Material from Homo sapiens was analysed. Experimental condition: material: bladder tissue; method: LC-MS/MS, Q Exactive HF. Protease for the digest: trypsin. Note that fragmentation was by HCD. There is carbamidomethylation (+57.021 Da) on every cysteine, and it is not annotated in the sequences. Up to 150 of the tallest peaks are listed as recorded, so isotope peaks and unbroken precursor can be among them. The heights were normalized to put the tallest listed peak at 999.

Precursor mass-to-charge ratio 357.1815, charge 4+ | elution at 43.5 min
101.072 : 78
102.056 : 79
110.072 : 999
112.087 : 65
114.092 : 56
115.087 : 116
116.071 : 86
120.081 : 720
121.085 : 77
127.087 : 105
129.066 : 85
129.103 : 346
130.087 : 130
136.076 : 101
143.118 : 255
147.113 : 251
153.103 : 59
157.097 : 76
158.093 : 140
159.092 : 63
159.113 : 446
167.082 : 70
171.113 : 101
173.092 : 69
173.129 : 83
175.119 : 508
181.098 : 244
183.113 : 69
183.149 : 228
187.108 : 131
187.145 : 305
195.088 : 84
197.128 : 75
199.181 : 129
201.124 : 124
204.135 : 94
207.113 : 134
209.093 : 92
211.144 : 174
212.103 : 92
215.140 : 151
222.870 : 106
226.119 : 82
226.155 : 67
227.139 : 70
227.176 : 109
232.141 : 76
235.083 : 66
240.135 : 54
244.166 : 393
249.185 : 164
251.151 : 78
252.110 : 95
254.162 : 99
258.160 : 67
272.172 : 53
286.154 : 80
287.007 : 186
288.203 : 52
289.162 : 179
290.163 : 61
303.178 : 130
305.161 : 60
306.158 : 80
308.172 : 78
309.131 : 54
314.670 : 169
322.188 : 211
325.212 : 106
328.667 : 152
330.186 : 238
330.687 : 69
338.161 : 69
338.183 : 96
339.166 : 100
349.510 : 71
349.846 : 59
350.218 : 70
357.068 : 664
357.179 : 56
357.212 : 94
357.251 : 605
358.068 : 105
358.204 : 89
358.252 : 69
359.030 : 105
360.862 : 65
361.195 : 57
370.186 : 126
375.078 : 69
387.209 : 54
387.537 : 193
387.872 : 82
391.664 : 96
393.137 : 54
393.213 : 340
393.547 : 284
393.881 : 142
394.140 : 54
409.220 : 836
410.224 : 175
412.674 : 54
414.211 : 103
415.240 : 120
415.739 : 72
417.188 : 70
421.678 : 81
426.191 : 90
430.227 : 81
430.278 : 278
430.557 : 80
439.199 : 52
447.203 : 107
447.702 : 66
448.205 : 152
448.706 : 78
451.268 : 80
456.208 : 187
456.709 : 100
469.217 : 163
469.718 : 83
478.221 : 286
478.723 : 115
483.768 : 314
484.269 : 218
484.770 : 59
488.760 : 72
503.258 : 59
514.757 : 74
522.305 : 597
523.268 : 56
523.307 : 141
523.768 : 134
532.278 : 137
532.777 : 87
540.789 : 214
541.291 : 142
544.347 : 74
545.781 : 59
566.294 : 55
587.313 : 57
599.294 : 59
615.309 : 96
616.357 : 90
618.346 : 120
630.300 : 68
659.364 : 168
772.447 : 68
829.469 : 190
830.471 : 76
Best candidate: M[Oxidation]TPNHGLHLSFR 99%
Theoretical neutral mass: 1424.6983 Da; Error: -1.0 ppm; Share of listed intensity explained: 36%; Backbone bonds with an ion: 10 of 11; Organism: Homo sapiens
Peak labels: 110.072 imm H; 112.087 imm R-NH3; 120.081 imm F; 121.085 imm F 13C; 158.093 y1-NH3; 175.119 y1; 305.161 y2-NH3; 308.172 int HGL; 309.131 int NHG; 322.188 y2; 330.186 y5 2+; 330.687 y5 2+ 13C; 338.183 int HLS; 360.862 y9 3+; 361.195 y9 3+ 13C; 393.213 y10 3+; 393.547 y10 3+ 13C; 393.881 y10 3+ 13C2; 409.220 y3; 410.224 y3 13C; 415.240 y7 2+; 415.739 y7 2+ 13C; 451.268 int LHLS; 483.768 y8 2+; 484.269 y8 2+ 13C; 484.770 y8 2+ 13C2; 522.305 y4; 523.307 y4 13C; 532.278 y9-NH3 2+; 532.777 y9-NH3 2+ 13C; 540.789 y9 2+; 541.291 y9 2+ 13C; 659.364 y5; 772.447 y6; 829.469 y7; 830.471 y7 13C